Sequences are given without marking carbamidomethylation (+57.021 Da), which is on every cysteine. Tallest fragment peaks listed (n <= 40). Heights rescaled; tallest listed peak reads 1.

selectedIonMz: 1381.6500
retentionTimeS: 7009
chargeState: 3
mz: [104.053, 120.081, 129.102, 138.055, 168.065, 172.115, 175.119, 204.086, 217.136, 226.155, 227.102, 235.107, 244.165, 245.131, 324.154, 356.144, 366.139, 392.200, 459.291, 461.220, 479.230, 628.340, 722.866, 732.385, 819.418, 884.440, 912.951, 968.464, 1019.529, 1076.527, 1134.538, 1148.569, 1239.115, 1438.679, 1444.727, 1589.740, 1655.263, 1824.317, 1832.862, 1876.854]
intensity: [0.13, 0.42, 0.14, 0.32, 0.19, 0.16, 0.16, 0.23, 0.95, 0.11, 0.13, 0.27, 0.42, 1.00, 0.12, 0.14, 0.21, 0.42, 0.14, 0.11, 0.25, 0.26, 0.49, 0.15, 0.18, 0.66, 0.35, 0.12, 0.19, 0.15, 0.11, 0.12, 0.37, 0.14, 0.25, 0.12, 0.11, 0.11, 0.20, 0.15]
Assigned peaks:
| m/z | ion |
|---|---|
| 244.165 | y(2) +PK |
| 459.291 | y(4) +SK |
| 732.385 | y(7) +GSE |
| 819.418 | y(8) +S |
| 1019.529 | y(10) +SL |
| 1148.569 | y(11) +E |
| 1444.727 | y(14) +PAQ |
| 722.866 | y(14)++ |
| 884.440 | y(17)++ +PPE |
| 912.951 | y(18)++ +G |
| 1076.527 | y(21)++ +AQQ |
| 1239.115 | y(24)++ +PLD |
| 245.131 | b(2) +ML |
| 392.200 | b(3) +F |
| 479.230 | b(4) +S |
| 129.102 | y(1)-H2O |
| 226.155 | y(2)-H2O |
| 968.464 | y(19)-NH3++ |
| 461.220 | b(4)-H2O |
| 217.136 | a(2) |
| 227.102 | PE internal |
| 235.107 | FS internal |
| 324.154 | PPE internal |
| 356.144 | PEE internal |
| 104.053 | imm. M |
| 120.081 | imm. F |
Top hit: MLFSPEEMDLSQEQPLDAQQGPPEPAQESLSGSESKPK selected as M+1
Chance of being right: 0.55
Other candidates: MLFSPEEMDLSQEQ(+0.98)PLDAQQGPPEPAQESLSGSESKPK 0.20; MLFSPEEMDLSQ(+0.98)EQPLDAQQGPPEPAQESLSGSESKPK 0.15
Protein's organism: Homo sapiens

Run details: The sample was taken from Homo sapiens. Recorded for this sample: method: strong cation exchange fractionation; extract: strong cation exchange peptide fraction; fraction: SCX fraction 3. The proteins were cleaved with trypsin. Ion dissociation was performed by HCD.